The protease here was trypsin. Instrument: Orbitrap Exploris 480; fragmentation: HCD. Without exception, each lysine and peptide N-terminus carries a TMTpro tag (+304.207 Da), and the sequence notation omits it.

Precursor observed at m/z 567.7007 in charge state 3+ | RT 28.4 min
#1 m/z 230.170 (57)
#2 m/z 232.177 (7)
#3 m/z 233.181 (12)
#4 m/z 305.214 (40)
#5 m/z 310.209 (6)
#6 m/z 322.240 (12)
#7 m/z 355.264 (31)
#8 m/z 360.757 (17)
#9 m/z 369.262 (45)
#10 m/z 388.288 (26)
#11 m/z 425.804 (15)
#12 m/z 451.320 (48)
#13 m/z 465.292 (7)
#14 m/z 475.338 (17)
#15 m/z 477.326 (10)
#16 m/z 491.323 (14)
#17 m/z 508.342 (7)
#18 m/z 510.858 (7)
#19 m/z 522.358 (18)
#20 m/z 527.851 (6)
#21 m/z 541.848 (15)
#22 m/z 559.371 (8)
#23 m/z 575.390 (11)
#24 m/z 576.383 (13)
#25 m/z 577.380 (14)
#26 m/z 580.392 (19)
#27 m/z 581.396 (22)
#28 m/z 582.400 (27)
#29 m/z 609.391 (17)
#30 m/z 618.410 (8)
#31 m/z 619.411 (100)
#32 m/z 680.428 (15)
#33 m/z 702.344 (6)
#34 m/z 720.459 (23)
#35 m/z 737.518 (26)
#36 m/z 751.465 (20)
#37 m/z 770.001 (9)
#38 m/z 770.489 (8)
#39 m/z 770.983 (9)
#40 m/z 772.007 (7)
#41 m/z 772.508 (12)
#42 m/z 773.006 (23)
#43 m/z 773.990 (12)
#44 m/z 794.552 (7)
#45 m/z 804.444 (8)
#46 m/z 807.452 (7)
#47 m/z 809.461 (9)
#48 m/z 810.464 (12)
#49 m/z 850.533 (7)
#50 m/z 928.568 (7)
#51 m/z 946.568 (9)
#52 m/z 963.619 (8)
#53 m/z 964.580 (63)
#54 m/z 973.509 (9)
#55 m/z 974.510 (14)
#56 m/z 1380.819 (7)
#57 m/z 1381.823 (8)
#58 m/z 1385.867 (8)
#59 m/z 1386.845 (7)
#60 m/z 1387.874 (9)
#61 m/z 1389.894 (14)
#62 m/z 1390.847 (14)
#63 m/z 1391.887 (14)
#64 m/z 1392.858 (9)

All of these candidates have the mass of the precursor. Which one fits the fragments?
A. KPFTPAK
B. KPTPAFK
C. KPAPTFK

Final answer: A, KPFTPAK.

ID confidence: almost certain
Assigned peaks:
451.320  y1+
522.358  y2+
619.411  y3+
310.209  y3++
720.459  y4+
964.580  y6+
737.518  b1+
369.262  b1++
491.323  b3++
541.848  b4++
946.568  y6-H2O+
305.214  whole tag
Probable co-eluting peptide: KLVAATGK (3+, m/z 567.38): y2+ 508.342, y3+ 609.391, y4+ 680.428, y5+ 751.465, y6+ 850.533, y7+ 963.619